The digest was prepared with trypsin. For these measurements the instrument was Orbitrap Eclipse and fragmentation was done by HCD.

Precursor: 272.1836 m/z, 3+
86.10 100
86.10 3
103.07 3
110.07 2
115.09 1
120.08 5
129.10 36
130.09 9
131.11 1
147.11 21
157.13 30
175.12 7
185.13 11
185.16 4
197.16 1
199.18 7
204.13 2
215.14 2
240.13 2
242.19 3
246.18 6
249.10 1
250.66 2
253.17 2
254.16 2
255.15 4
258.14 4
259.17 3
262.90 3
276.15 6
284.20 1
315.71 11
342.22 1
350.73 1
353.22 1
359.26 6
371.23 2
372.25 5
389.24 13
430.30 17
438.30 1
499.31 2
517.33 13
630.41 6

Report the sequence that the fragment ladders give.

Precursor record: m/z 272.1836 | charge 3+ | neutral mass 813.529 Da.

Here is the y series, read from the C-terminus and starting from water plus a proton (19.018):
y1 147.11: +128.09 = K
y2 276.15: +129.04 = E
y3 389.24: +113.09 = L/I
y4 517.33: +128.09 = K
y5 630.41: +113.08 = L/I
Last y ion to whole peptide (MH+): 184.13 = maybe A + L/I; order not shown

So far the sequence reads [184.13]LKLEK, with masses in place of the unread parts. L is written for L/I.

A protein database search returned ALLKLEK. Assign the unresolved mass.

AL accounts for the 184.13 gap (calc. 184.121).
Whole peptide: calculated 813.532 Da, measured 813.529.

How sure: confident, 99%
Marked peaks:
immonium L/I: 86.10
y1-H2O: 129.10
y1-NH3: 130.09
y1: 147.11
a2: 157.13
b2: 185.13
int. LK: 242.19
y4-NH3^2: 250.66
y2-H2O: 258.14
y4^2: 259.17
y2: 276.15
y5^2: 315.71
y3-H2O: 371.23
y6^2: 372.25
y3: 389.24
y4: 517.33
y5: 630.41